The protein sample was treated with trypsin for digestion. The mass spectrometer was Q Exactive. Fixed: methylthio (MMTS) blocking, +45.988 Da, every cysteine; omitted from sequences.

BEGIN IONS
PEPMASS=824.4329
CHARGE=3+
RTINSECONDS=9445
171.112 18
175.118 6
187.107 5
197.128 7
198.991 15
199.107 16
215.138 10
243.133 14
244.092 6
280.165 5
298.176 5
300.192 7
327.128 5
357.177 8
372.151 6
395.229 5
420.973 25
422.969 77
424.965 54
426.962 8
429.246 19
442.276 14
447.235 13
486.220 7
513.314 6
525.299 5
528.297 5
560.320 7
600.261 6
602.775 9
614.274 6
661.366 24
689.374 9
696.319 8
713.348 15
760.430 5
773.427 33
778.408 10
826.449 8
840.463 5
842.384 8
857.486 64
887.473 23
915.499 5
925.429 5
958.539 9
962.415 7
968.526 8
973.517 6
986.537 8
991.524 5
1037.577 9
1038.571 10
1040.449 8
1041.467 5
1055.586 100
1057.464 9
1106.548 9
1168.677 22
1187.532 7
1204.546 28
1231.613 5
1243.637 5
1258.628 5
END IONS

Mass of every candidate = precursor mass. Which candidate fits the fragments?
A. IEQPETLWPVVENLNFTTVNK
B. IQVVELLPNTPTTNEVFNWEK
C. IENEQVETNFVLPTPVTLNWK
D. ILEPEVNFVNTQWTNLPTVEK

C; IENEQVETNFVLPTPVTLNWK.

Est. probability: 0.99
What each peak is:
| m/z | ion |
|---|---|
| 171.112 | int(PT-CO) |
| 197.128 | int(PV) |
| 199.107 | int(PT) |
| 215.138 | a_2 |
| 243.133 | b_2 |
| 244.092 | int(EN) |
| 280.165 | int(TPV-H2O) |
| 298.176 | int(TPV) |
| 357.177 | b_3 |
| 372.151 | int(NEQ) |
| 395.229 | int(PTPV) |
| 429.246 | y_7²⁺ |
| 447.235 | y_3 |
| 486.220 | b_4 |
| 525.299 | int(PVTLN) |
| 528.297 | y_9²⁺ |
| 560.320 | y_4 |
| 614.274 | b_5 |
| 661.366 | y_5 |
| 696.319 | b_6-NH3 |
| 713.348 | b_6 |
| 760.430 | y_6 |
| 840.463 | y_7-NH3 |
| 842.384 | b_7 |
| 857.486 | y_7 |
| 925.429 | b_8-H2O |
| 958.539 | y_8 |
| 1037.577 | y_9-H2O |
| 1038.571 | y_9-NH3 |
| 1040.449 | b_9-NH3 |
| 1055.586 | y_9 |
| 1057.464 | b_9 |
| 1106.548 | y_19-NH3²⁺ |
| 1168.677 | y_10 |
| 1187.532 | b_10-NH3 |
| 1204.546 | b_10 |